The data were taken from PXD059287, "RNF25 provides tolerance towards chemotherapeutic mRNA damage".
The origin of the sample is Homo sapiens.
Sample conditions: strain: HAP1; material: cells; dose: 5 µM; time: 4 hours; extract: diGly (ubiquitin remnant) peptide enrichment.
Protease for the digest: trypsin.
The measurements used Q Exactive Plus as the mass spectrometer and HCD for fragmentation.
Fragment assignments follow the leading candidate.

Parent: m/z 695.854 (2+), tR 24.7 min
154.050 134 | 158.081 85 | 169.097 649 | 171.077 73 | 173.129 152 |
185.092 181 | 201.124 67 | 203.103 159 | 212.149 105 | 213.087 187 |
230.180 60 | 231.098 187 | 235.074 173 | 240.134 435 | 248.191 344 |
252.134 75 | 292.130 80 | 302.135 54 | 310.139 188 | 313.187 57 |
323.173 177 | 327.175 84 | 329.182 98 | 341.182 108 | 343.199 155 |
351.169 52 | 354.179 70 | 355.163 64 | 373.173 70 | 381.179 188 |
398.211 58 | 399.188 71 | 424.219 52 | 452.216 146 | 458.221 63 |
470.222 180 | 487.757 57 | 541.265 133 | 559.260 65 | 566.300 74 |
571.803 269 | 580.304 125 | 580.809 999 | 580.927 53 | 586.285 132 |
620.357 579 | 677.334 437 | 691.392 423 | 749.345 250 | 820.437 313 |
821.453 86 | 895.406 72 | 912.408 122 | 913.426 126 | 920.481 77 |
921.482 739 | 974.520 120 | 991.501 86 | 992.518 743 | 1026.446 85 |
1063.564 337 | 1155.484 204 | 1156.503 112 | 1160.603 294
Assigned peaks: [(248.19, "y2 +PK[Label:2H(4)]"), (620.36, "y6"), (691.39, "y7 +A"), (820.44, "y8 +E"), (921.48, "y9 +T"), (992.52, "y10 +A"), (1063.56, "y11 +A"), (1160.60, "y12 +P"), (580.81, "y12++"), (231.10, "b2 +ET"), (399.19, "b4 +PA"), (470.22, "b5 +A"), (230.18, "y2-H2O"), (974.52, "y10-H2O"), (487.76, "y10-H2O++"), (571.80, "y12-H2O++"), (213.09, "b2-H2O"), (310.14, "b3-H2O"), (381.18, "b4-H2O"), (452.22, "b5-H2O"), (203.10, "a2"), (169.10, "internal-PA"), (185.09, "internal-PS"), (240.13, "internal-PAA"), (302.14, "internal-ATE"), (341.18, "internal-TPAA"), (373.17, "internal-AATE"), (541.27, "internal-PAATEA")]
Candidate: ETPAATEAPSSTPK[Label:2H(4)] [very high]
Calculated mass: 1389.6925 Da; Matched intensity: 67%; Bonds covered: 8 of 13; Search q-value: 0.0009; Source protein: Brain acid soluble protein 1 (BASP1, P80723); Position in protein: 185-198; Protein's organism: Homo sapiens; Measured neutral mass: 1389.693 Da; Order not shown by the fragments: E1-T2, P9-T12, P13-K14